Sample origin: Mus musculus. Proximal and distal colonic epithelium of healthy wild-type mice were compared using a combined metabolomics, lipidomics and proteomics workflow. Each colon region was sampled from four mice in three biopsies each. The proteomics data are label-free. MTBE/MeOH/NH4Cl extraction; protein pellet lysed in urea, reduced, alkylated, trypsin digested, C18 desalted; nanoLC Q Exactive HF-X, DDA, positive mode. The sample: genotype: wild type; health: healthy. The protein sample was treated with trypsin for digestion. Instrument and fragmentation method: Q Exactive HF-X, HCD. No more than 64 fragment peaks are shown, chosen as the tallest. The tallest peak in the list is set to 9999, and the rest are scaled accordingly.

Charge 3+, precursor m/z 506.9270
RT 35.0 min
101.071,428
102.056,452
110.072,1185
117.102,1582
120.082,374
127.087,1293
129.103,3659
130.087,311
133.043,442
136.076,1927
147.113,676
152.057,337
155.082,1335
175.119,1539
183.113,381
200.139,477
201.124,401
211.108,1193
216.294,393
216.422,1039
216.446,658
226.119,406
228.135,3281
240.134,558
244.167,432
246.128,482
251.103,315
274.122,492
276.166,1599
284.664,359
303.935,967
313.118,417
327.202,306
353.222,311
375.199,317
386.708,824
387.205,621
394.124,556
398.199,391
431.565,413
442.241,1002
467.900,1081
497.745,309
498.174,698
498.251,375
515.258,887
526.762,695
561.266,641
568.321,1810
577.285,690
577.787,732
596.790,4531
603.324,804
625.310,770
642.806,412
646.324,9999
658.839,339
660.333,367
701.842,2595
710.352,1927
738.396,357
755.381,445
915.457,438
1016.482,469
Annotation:
ion	m/z
y1 +R	175.119
y2 +T	276.166
y6(2+)	386.708
y8(2+) +QE	515.258
y9(2+) +Y	596.790
y10(2+) +V	646.324
y11(2+) +Q	710.352
b2 +VQ	228.135
b3 +V	327.202
y6-NH3	755.381
y11-NH3(2+)	701.842
b2-NH3	211.108
a2	200.139
imm(Q)	101.071
imm(E)	102.056
imm(Y)	136.076
Possible sequences:
  VQVYQEPNRETR | 0.99
Formula: C64H103N21O22; Share of listed intensity explained: 49%; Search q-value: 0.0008; Protein match: Phosphoribosyl pyrophosphate synthase-associated protein 2 (Prpsap2, Q8R574); Measured neutral mass: 1517.759 Da; Residues the ladder does not order: Q5-E6, P7-E10